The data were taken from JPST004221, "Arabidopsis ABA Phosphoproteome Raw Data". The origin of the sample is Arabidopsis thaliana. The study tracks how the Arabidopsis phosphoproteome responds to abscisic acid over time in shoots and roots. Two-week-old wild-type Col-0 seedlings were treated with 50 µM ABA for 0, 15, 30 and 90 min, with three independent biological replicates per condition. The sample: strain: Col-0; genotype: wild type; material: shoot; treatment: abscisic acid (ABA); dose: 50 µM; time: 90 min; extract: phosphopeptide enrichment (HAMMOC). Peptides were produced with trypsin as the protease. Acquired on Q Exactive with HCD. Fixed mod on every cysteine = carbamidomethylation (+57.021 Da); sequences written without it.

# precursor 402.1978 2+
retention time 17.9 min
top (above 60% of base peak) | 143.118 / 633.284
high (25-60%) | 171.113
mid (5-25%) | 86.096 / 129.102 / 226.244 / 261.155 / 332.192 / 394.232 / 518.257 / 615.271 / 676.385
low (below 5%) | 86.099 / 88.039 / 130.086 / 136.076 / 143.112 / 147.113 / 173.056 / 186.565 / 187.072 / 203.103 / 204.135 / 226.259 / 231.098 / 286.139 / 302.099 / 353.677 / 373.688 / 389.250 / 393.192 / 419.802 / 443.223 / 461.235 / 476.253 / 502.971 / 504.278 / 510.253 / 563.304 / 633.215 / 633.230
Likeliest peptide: GLDGEAGGK
Assignment confidence: 0.99
Other contenders: none close
Chemical formula: C32H54N10O14; Theoretical neutral mass: 802.3821 Da; Mass error: -1.3 ppm; Explained intensity: 83%; Backbone bonds with an ion: 8 of 8; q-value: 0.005; Source protein: Nascent polypeptide-associated complex subunit alpha-like protein 1 (At3g12390, Q9LHG9); Observed mass: 802.381 Da; Termini: one end was not made by the enzyme; Order not fixed by the main ion series: none
Assigned peaks:
m/z 147.113: y1 +K
m/z 204.135: y2 +G
m/z 261.155: y3 +G
m/z 332.192: y4 +A
m/z 461.235: y5 +E
m/z 518.257: y6 +G
m/z 633.284: y7 +D
m/z 373.688: y8++ +L
m/z 171.113: b2 +GL
m/z 286.139: b3 +D
m/z 129.102: y1-H2O
m/z 130.086: y1-NH3
m/z 443.223: y5-H2O
m/z 615.271: y7-H2O
m/z 143.118: a2
m/z 393.192: prec-H2O++
m/z 173.056: DG internal
m/z 187.072: GE internal
m/z 302.099: DGE internal
m/z 86.096: immonium L/I
m/z 88.039: immonium D